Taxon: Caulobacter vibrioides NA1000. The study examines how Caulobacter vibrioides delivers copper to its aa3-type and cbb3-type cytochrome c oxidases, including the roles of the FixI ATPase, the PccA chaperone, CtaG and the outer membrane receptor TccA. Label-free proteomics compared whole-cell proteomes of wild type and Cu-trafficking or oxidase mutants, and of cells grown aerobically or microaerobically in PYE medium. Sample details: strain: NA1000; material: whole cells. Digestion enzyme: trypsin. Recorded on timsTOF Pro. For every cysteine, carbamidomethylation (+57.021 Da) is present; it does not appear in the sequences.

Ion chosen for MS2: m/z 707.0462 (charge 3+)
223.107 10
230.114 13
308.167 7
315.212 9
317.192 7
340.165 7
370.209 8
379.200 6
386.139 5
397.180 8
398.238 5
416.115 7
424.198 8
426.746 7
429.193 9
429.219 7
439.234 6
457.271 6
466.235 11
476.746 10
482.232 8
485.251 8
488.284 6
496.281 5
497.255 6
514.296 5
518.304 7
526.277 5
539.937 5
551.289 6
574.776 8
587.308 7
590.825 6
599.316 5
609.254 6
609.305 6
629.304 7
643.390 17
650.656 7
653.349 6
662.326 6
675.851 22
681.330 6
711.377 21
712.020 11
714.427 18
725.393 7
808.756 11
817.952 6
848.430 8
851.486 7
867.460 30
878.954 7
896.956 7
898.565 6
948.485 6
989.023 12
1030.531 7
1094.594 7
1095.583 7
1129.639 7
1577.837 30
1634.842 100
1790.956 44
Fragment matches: 317.192 -> y(3), 643.390 -> y(7), 714.427 -> y(8), 851.486 -> y(9), 1094.594 -> y(11), 675.851 -> y(15)++, 711.377 -> y(16)++, 1577.837 -> y(18), 1634.842 -> y(19), 867.460 -> y(20)++, 1790.956 -> y(21), 989.023 -> y(23)++, 230.114 -> b(3), 599.316 -> b(8)
Shortlist:
1) AASVGVGGVAGAGAGWHAGVAVAAR (secure)
Precursor error: +4.0 ppm
Share of listed intensity explained: 49%
Bond coverage: 14 of 24
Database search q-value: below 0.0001
Precursor neutral mass: 2118.117 Da